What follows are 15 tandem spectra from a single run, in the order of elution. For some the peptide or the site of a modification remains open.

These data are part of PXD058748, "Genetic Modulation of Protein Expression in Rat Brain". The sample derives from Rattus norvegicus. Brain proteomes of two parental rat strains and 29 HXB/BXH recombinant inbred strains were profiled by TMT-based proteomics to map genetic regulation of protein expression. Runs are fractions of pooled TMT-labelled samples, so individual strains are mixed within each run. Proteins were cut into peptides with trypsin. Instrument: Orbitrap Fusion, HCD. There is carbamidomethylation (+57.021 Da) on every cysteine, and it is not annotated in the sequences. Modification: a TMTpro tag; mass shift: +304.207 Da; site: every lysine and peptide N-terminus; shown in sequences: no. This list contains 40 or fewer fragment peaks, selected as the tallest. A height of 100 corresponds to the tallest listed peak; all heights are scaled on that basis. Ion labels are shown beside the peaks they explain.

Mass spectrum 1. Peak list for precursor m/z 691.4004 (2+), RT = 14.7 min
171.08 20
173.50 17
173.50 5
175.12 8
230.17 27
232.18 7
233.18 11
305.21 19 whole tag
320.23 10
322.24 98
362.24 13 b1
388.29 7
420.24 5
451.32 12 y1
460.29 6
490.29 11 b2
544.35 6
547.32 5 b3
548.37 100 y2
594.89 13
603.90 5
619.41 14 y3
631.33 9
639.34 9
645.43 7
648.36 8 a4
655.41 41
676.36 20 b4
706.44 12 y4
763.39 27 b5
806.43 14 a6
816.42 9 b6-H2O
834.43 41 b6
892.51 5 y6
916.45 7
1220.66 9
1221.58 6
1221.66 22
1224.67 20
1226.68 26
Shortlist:
  GQGESAPK, 0.99
Intensity explained: 44%
Protein match: SEC23-interacting protein (Sec23ip, A6IA18)
Taxon: Rattus norvegicus
Measured neutral mass: 1380.786 Da
Stretches of unproven order: none

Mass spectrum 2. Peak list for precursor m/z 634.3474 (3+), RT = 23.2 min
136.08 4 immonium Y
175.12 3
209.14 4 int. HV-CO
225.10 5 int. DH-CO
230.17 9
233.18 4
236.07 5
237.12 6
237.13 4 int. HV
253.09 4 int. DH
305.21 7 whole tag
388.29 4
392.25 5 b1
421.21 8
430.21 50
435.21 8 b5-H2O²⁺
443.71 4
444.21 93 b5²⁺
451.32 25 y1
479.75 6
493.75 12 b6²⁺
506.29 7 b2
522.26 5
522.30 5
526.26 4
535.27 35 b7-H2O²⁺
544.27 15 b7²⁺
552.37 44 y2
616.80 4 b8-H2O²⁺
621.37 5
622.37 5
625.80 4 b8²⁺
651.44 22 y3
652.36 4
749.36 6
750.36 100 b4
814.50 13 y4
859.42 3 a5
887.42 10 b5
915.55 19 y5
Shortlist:
  SNEDHVTYVTK, 0.99
Intensity explained: 77%
Protein match: IQ motif and SEC7 domain-containing protein 3 (Iqsec3, Q76M68)
Taxon: Rattus norvegicus
Measured neutral mass: 1900.020 Da
Stretches of unproven order: E3-D4

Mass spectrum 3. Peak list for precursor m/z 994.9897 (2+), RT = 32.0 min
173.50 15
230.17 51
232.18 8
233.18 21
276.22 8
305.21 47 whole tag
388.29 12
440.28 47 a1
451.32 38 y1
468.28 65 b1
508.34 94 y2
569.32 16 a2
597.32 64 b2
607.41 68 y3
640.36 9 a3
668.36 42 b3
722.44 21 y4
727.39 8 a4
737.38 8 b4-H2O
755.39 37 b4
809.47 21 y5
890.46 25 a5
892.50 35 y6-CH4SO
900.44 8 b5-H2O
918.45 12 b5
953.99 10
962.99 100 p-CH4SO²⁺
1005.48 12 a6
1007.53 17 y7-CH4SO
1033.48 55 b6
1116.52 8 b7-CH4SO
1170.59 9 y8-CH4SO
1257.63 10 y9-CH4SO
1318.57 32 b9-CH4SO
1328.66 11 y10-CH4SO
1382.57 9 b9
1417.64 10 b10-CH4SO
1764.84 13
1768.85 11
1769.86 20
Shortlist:
  YEASYDM(ox)SDVGK, 0.99
Intensity explained: 85%
Protein match: ATP-dependent 6-phosphofructokinase, platelet type (Pfkp, P47860)
Taxon: Rattus norvegicus
Measured neutral mass: 1987.965 Da
Stretches of unproven order: none

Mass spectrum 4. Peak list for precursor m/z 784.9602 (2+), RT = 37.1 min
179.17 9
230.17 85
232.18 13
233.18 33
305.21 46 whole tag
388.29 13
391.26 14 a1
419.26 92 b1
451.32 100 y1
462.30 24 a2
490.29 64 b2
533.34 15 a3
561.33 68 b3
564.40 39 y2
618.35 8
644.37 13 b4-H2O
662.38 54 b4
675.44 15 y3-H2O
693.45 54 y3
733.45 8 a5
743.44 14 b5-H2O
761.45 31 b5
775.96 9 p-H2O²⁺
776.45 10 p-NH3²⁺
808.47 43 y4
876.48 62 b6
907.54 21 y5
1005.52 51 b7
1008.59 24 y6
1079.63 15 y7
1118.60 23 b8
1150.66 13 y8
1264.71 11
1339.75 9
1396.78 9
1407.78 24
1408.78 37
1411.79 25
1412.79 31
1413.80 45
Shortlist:
  NAATVDELK, 0.99
Intensity explained: 72%
Protein match: SH3-containing GRB2-like protein 3-interacting protein 1 (Sgip1, P0DJJ3)
Taxon: Rattus norvegicus
Measured neutral mass: 1567.906 Da
Stretches of unproven order: none

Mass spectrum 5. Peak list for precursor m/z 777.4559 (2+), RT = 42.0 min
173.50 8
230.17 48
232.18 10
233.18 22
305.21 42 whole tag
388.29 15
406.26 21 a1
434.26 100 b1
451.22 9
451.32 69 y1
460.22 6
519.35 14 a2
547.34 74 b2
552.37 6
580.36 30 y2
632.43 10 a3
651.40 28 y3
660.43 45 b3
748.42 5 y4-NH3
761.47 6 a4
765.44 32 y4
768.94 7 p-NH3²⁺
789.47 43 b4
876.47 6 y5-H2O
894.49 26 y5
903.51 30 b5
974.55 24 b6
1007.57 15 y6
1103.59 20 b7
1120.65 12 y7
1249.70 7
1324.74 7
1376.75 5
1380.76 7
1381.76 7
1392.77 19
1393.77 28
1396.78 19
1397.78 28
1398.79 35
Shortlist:
  EIIENAEK, 0.60
  ELLENAEK, 0.40
Measured neutral mass: 1552.897 Da

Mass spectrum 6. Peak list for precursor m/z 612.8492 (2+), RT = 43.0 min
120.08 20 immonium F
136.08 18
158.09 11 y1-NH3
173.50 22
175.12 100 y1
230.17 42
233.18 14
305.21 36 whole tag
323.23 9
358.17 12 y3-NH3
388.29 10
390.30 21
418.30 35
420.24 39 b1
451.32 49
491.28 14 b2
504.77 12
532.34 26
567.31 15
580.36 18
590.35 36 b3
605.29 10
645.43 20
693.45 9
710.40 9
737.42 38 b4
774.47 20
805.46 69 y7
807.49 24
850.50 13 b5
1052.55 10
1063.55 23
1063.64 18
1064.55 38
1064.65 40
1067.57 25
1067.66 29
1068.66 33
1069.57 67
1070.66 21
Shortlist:
  DAVFLAER, 0.99
Intensity explained: 36%
Protein match: Cell division cycle protein 27 homolog (Cdc27, Q4V8A2)
Taxon: Rattus norvegicus
Measured neutral mass: 1223.684 Da
Stretches of unproven order: A6-E7

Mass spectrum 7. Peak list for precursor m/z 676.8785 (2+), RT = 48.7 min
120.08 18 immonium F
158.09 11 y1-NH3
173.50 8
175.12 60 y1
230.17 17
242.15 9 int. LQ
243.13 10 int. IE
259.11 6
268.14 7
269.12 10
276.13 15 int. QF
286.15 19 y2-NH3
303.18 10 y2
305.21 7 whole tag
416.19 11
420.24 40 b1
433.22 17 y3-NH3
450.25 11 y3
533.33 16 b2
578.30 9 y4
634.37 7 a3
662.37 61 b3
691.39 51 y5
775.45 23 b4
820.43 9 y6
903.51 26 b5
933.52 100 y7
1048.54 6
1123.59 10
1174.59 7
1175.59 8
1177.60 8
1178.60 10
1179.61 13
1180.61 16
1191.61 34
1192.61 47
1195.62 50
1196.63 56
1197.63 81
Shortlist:
  DIELQFQR, 0.99
Intensity explained: 57%
Protein match: TIAM Rac1 associated GEF 2 (Tiam2, D3ZMS5)
Taxon: Rattus norvegicus
Measured neutral mass: 1351.742 Da
Stretches of unproven order: none

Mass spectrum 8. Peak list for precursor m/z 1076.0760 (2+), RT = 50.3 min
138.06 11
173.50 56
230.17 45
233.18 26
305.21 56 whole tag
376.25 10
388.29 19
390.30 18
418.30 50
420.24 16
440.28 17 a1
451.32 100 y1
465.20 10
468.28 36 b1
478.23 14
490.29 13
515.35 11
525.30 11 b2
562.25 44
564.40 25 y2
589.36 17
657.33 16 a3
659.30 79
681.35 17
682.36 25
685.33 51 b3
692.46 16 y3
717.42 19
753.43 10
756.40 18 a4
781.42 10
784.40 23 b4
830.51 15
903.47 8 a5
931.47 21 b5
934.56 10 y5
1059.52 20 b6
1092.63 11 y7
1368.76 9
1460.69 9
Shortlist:
  YGCVFQGTNQQIK, 0.99
Intensity explained: 44%
Protein match: TNF receptor-associated factor (Traf3, A0A0G2K7X2)
Taxon: Rattus norvegicus
Measured neutral mass: 2150.137 Da
Stretches of unproven order: G7-T8, N9-Q10

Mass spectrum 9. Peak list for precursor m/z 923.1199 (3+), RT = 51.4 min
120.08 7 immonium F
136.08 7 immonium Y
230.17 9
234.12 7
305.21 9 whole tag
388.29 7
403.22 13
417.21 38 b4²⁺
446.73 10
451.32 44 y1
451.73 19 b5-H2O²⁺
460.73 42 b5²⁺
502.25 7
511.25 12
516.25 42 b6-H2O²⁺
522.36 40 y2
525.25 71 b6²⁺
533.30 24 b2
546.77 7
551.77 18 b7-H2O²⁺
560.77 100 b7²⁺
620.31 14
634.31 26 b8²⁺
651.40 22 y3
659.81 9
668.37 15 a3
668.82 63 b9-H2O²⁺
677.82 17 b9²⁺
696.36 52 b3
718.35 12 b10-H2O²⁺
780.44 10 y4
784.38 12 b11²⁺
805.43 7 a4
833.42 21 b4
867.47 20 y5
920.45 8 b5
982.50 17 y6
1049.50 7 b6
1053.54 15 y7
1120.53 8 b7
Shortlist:
  NNYHSEAFSVNFADSEEAK, 0.99
Intensity explained: 89%
Measured neutral mass: 2766.338 Da
Stretches of unproven order: N1-N2, V10-N11

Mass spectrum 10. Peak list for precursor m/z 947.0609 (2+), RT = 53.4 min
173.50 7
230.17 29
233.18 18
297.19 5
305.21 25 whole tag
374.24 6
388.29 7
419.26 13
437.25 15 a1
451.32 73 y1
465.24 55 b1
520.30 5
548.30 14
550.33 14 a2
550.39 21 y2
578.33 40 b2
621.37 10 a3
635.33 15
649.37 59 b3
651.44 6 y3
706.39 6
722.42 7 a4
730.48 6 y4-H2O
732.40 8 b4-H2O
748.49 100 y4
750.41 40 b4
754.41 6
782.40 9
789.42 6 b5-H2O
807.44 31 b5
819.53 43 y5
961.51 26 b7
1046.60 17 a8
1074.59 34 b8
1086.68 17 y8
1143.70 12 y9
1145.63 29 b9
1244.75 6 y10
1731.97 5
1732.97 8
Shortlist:
  CLATGPGIAPTVK, 0.99
Intensity explained: 82%
Protein match: Filamin B (Flnb, A0A0G2JXT8)
Taxon: Rattus norvegicus
Measured neutral mass: 1892.107 Da
Stretches of unproven order: P6-G7

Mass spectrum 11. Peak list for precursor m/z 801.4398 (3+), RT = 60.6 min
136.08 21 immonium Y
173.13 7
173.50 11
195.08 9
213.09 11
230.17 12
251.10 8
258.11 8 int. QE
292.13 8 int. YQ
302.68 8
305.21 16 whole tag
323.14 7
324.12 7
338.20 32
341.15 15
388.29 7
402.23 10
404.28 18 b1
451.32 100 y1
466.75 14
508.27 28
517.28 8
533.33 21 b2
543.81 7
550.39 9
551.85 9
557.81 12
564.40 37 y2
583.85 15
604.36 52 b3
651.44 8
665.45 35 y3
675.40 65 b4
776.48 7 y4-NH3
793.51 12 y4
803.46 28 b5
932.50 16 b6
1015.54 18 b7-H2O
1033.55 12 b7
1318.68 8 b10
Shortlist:
  VEAAQETVADYQQTIK, 0.99
Intensity explained: 65%
Measured neutral mass: 2401.298 Da
Stretches of unproven order: V8-D10, Y11-Q12

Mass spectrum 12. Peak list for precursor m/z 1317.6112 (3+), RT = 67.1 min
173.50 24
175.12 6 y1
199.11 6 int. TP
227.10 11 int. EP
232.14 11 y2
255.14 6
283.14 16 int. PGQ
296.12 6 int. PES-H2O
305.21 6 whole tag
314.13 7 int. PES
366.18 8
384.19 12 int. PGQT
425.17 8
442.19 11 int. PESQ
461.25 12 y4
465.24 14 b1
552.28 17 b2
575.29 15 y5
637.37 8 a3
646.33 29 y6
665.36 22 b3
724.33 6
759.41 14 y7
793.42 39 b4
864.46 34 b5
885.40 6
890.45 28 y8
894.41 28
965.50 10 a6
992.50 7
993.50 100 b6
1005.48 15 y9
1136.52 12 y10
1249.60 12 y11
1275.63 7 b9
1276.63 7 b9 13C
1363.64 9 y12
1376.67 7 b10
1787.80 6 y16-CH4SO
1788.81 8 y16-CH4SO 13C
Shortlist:
  CSLQAEPGQTPESQGGPAPEM(ox)DNLMDMLANTQGR, 0.90
Intensity explained: 85%
Protein match: Purkinje cell protein 2 (Pcp2, A0A8I5ZW35)
Taxon: Rattus norvegicus
Measured neutral mass: 3949.812 Da
Stretches of unproven order: P7-Q9, P11-D22, T31-Q32

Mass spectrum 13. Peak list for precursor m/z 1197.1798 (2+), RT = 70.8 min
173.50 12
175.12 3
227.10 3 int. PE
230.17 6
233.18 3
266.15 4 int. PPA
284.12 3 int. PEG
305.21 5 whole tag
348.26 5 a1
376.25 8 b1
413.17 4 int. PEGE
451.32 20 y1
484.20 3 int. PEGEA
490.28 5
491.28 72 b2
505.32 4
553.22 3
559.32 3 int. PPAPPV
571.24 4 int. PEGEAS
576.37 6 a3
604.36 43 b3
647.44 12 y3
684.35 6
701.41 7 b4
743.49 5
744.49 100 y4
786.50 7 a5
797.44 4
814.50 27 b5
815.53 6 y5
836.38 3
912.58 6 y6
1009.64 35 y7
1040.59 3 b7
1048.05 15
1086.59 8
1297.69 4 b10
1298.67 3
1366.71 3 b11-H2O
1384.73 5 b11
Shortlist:
  ADIPLPEGEASPPAPPVK, 0.99
Intensity explained: 83%
Measured neutral mass: 2392.345 Da
Stretches of unproven order: P6-E7, G8-A10, P16-V17

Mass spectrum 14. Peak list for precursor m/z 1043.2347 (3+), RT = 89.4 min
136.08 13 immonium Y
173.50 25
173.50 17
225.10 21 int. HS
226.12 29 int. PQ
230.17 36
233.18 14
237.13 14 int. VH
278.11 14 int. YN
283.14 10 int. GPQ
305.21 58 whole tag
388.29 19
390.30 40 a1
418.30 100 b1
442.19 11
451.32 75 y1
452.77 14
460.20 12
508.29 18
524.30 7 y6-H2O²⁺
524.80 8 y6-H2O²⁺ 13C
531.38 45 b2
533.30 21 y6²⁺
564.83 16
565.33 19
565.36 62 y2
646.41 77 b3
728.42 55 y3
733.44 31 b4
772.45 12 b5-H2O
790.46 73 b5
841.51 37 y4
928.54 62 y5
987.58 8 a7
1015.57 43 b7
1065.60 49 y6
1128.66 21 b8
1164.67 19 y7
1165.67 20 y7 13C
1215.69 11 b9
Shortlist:
  IIDSGPQLSGSLDYNVVHSLYNK, 0.99
Intensity explained: 84%
Protein match: Fam91a1 protein (Fam91a1, B2RYP3)
Taxon: Rattus norvegicus
Measured neutral mass: 3126.682 Da
Stretches of unproven order: P6-Q7, G10-V16

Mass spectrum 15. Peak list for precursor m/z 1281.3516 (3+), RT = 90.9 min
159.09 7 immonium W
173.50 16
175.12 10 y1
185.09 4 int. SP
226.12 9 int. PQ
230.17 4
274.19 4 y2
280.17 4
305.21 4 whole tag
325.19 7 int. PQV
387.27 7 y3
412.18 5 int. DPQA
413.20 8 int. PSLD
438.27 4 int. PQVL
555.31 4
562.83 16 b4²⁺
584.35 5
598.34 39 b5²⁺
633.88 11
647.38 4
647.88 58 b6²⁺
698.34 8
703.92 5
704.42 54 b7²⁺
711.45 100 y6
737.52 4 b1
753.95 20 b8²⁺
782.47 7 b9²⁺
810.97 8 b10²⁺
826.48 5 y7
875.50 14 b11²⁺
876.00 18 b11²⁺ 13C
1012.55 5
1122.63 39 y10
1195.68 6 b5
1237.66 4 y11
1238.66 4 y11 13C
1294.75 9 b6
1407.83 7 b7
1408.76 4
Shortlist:
  KEEEAVLVGGEWSPSLDGLDPQADPQVLVR, 0.99
Intensity explained: 87%
Protein match: Cell cycle and apoptosis regulator 2 (Ccar2, F1LM55)
Taxon: Rattus norvegicus
Measured neutral mass: 3841.033 Da
Stretches of unproven order: W12-L19, P21-A23, P25-V27